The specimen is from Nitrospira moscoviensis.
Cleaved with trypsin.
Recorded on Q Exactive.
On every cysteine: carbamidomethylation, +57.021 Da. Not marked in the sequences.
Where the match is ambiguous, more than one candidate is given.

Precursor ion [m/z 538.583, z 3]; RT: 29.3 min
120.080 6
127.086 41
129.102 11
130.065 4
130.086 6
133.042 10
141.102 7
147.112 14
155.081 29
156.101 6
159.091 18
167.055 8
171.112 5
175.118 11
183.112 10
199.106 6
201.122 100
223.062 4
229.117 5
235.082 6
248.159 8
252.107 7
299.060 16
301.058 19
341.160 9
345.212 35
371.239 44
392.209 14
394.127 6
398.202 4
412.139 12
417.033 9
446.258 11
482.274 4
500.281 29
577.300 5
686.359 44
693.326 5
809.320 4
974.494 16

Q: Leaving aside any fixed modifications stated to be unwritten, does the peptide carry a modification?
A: Negative.

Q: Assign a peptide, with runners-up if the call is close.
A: DLCNHPSNVMTPTK
Probability: 0.99

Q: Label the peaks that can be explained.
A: 147.112 is y1, 248.159 is y2, 345.212 is y3, 446.258 is y4, 577.300 is y5, 974.494 is y9, 229.117 is b2, 129.102 is y1-H2O, 130.086 is y1-NH3, 201.122 is a2, 398.202 is internal PSNV, 412.139 is internal CNH, 133.042 is C(cam) immonium